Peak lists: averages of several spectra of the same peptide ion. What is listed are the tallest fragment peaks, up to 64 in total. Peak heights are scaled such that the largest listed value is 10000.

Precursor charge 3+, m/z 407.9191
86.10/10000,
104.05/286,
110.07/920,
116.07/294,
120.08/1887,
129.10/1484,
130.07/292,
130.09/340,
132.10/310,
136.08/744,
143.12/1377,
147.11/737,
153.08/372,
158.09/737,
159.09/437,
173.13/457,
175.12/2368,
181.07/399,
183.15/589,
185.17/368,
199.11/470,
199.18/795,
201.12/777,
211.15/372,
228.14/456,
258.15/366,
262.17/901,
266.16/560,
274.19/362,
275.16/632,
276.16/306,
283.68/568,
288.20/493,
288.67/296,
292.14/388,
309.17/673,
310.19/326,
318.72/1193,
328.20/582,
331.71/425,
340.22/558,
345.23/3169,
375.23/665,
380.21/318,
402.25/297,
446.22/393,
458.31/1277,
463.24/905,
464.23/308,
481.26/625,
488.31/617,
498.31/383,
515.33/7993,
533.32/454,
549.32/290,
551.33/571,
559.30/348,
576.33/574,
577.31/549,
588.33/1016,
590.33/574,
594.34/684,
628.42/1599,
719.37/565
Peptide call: HK(carb)ATLLGLGLR, probability 70%; else (carb)-HKATLLGLGLR, probability 25%
Source protein: Large ribosomal subunit protein uL30 (rpmD, P0AG51)
Identified fragments, taking the likeliest candidate: 86.10 (immonium L/I), 110.07 (immonium H), 158.09 (y1-NH3), 175.12 (y1), 228.14 (int. GLG), 288.20 (y2), 288.67 (b5-H2O++), 292.14 (b2-NH3), 309.17 (b2), 328.20 (y3-NH3), 345.23 (y3), 380.21 (b3), 402.25 (parent-NH3+++), 458.31 (y4), 463.24 (b4-H2O), 481.26 (b4), 498.31 (y5-NH3), 515.33 (y5), 576.33 (b5-H2O), 577.31 (b5-NH3), 594.34 (b5), 628.42 (y6)

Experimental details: Species sampled: Escherichia coli. Fragmented using HCD.